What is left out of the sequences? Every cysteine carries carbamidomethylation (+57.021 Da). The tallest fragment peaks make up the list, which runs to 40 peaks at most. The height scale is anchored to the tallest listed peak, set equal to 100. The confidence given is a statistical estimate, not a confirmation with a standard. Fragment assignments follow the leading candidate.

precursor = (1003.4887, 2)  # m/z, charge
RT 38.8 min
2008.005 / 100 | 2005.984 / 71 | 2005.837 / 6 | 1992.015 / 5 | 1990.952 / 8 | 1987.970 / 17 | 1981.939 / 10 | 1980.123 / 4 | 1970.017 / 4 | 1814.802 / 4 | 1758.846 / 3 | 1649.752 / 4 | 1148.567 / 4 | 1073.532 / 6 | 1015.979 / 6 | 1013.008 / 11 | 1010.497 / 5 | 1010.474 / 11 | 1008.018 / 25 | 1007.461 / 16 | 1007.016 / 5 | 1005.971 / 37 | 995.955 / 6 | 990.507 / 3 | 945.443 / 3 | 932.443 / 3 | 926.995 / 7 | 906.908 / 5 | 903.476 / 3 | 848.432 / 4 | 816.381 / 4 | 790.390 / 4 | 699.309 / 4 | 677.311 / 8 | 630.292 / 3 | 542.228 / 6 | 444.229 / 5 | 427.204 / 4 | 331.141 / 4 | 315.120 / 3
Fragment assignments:
  2005.984 parent
  677.311 y6
  542.228 b5-NH3
  444.229 b4
  427.204 b4-NH3
  331.141 b3
  1148.567 y11
  790.390 y7
  903.476 y8
  630.292 b6
  945.443 b9
Sequence: QMAIDADLSTGLISQDEAK
Estimated confidence: 90%
Modifications: none; Elemental formula: C83H140N22O33S; Error: -2.3 ppm; Matched intensity: 26%; Cleavages seen: 8 of 18; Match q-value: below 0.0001; From protein: Flagellar biosynthesis protein FlhA (flhA, Q03845); Location: 169-187; Taxon: Caulobacter vibrioides; Observed mass: 2004.963 Da

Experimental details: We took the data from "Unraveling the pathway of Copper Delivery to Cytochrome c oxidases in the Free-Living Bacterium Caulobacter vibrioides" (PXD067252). Derived from Caulobacter vibrioides NA1000. Conditions of this sample: strain: NA1000; material: whole cells. Enzymatic digestion was performed using trypsin. Spectrometer: timsTOF Pro.